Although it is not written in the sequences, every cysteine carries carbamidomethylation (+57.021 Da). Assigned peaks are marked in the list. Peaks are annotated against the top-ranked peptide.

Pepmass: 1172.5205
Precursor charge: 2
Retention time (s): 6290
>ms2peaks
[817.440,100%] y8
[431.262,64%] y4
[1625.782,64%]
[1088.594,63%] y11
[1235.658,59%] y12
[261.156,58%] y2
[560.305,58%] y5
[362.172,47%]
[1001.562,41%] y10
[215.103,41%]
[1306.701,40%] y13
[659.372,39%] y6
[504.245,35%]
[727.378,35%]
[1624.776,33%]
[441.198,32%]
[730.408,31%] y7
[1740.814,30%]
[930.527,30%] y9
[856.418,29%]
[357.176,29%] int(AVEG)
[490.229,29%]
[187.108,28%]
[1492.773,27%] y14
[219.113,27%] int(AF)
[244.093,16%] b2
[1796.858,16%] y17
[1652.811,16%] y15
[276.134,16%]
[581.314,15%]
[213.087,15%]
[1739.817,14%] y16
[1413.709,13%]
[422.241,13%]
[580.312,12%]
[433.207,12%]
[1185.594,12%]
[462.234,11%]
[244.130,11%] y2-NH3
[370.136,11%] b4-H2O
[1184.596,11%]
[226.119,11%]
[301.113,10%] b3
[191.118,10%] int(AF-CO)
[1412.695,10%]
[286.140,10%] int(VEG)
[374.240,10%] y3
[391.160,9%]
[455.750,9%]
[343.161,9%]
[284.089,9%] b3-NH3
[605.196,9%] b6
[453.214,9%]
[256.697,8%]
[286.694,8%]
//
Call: DQGSCGSCWAFSAISAVEGINK
P(correct): 0.99
Alternative assignments: none
Chemical formula: C98H150N28O35S2; Monoisotopic mass: 2343.0260 Da; Bonds covered: 18 of 21; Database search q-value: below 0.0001; Organism: Cajanus cajan; Neutral mass: 2343.026 Da; Order taken from the database: D1-Q2, S4-C5, N21-K22

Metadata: The specimen is from Cajanus cajan. Conditions of this sample: material: leaf. Digestion: trypsin. The peptides were measured on Q Exactive HF.